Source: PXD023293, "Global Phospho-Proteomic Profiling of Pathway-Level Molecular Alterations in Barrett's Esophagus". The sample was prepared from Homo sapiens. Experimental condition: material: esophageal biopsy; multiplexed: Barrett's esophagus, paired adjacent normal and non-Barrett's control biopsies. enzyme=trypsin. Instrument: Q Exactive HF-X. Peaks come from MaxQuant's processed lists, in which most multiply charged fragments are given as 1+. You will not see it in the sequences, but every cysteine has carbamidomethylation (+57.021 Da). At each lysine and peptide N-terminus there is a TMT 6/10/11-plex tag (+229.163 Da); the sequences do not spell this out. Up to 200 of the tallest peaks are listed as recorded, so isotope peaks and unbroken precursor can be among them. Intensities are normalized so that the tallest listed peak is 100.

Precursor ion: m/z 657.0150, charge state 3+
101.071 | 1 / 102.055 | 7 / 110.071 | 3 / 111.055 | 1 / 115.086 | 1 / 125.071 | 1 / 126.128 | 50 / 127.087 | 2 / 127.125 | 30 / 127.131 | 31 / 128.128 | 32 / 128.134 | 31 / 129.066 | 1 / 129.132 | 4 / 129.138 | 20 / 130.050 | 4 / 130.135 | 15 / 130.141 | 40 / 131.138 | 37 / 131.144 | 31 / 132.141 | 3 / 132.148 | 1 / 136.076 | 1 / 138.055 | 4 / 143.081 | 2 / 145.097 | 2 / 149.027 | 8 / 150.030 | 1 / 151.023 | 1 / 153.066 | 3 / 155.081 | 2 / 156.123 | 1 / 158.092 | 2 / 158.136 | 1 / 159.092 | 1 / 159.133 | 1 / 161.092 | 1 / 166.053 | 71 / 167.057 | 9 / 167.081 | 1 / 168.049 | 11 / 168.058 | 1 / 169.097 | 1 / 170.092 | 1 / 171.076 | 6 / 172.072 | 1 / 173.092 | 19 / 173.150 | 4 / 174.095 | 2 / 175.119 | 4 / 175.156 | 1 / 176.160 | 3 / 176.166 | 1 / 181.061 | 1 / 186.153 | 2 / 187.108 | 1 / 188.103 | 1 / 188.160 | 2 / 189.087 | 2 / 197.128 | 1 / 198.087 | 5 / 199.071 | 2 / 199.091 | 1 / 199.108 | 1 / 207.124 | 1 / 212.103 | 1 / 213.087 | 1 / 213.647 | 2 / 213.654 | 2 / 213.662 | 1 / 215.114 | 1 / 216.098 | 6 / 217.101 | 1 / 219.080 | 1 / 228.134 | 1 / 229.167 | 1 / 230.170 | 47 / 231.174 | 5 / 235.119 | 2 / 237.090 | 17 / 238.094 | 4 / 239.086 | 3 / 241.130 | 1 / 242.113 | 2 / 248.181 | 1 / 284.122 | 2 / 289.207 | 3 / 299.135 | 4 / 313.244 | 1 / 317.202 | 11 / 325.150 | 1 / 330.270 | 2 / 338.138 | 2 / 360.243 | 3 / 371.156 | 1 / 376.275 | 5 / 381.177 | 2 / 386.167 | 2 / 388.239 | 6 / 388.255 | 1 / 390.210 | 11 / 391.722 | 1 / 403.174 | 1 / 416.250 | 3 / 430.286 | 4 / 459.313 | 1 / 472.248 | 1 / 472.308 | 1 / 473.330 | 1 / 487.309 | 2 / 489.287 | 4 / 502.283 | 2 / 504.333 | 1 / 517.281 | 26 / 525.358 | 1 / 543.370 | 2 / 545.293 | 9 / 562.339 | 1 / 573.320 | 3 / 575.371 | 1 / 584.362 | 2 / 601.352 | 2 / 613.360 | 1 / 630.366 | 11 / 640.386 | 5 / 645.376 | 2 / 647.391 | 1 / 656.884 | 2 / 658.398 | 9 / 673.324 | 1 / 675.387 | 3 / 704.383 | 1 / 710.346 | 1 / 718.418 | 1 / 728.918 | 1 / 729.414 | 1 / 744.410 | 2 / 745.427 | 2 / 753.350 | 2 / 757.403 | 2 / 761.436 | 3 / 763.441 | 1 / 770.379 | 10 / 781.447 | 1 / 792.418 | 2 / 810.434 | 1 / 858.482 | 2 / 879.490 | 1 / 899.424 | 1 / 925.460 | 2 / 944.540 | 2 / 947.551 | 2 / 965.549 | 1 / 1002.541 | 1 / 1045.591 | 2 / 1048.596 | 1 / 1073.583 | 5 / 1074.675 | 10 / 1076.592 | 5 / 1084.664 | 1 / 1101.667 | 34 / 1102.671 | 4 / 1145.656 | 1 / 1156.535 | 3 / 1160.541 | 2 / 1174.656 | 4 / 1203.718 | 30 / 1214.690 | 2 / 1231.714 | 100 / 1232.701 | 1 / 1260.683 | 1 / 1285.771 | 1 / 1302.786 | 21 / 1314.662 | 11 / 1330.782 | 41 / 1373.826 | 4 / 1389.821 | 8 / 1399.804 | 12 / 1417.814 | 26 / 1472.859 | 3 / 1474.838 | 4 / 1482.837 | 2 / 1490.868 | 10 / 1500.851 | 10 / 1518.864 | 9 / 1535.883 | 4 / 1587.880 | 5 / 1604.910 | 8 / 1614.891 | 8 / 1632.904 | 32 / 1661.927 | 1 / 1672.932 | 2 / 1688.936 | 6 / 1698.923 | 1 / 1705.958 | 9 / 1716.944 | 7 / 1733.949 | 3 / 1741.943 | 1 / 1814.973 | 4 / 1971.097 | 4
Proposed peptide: SAELNKEVSTNTAM(ox) (prob. 99%)
Mods: oxidation on M14 | Calculated monoisotopic mass: 1968.0240 Da | Mass error: -0.4 ppm | Intensity explained: 47% | Backbone bonds with an ion: 9 of 13 | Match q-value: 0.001 | Measured neutral mass: 1968.023 Da | Peptide ends: one end was not made by the enzyme | Residues the ladder does not order: E7-N11
Interpreted peaks: immonium E = 102.055, reporter = 126.128, reporter = 127.125, reporter = 127.131, reporter = 128.128, reporter = 128.134, reporter = 129.132, reporter = 129.138, reporter = 130.135, reporter = 130.141, reporter = 131.138, reporter = 131.144, reporter isotope = 132.141, reporter isotope = 132.148, y1 = 166.053, y1 isotope = 167.057, y2-CH4SO = 173.092, y2-CH4SO isotope = 174.095, y2-H2O = 219.080, tag ion = 230.170, tag ion isotope = 231.174, y2 = 237.090, y2 isotope = 238.094, a1 = 289.207, b1 = 317.202, y3 = 338.138, a2 = 360.243, b2 = 388.239, a3 = 489.287, b3 = 517.281, internal-NKE = 601.352, b4 = 630.366, b5 = 744.410, b6 = 1101.667, b6 isotope = 1102.671